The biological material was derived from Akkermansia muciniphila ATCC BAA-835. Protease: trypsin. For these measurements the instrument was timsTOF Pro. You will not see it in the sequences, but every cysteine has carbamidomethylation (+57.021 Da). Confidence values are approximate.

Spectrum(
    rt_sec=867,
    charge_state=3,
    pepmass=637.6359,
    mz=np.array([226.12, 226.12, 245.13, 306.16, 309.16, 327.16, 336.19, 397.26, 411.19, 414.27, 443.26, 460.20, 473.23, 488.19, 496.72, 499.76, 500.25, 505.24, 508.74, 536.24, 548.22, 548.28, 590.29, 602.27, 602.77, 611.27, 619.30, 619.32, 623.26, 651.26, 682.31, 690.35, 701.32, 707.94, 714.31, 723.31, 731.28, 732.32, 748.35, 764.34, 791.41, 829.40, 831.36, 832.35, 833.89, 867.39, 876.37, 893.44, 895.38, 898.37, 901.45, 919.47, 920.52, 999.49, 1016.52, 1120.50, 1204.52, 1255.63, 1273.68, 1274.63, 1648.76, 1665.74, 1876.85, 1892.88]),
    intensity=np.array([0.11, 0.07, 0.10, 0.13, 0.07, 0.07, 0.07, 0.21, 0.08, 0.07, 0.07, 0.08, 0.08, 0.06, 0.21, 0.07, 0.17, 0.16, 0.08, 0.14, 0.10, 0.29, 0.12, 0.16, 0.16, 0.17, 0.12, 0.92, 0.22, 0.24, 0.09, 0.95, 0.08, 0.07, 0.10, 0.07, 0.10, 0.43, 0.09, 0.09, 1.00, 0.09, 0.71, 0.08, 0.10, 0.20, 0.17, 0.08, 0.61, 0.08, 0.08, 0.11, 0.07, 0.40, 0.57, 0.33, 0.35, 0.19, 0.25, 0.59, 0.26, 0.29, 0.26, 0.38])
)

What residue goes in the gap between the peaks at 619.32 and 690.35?
Gap of 71.03 observed, consistent with residue mass 71.04 for alanine (A).

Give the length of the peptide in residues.
Length: 16 residues.

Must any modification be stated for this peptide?
Negative.

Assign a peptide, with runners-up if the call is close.
#1 MIDKDEYPQTAAIEMR - confident, 99%

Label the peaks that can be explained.
226.12 -> internal PQ | 245.13 -> b2 | 306.16 -> y2 | 309.16 -> internal PQT-H2O | 327.16 -> internal PQT | 496.72 -> b8 2+ | 499.76 -> y9-H2O 2+ | 500.25 -> y9-NH3 2+ | 536.24 -> internal KDEY | 548.28 -> y4 | 590.29 -> y10 2+ | 602.27 -> b10-H2O 2+ | 602.77 -> b10-NH3 2+ | 611.27 -> b10 2+ | 619.32 -> y5 | 682.31 -> b12 2+ | 690.35 -> y6 | 714.31 -> b6-H2O | 732.32 -> b6 | 791.41 -> y7 | 833.89 -> y14 2+ | 867.39 -> a7 | 895.38 -> b7 | 901.45 -> y8-H2O | 919.47 -> y8 | 999.49 -> y9-NH3 | 1016.52 -> y9 | 1120.50 -> b9 | 1204.52 -> b10-NH3 | 1648.76 -> y14-H2O

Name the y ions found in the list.
y2, y4, y5, y6, y7, y8, y9, y10 and y14.

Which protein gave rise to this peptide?
Glutamate decarboxylase (Amuc_0372, B2UN99), residues 84 to 99.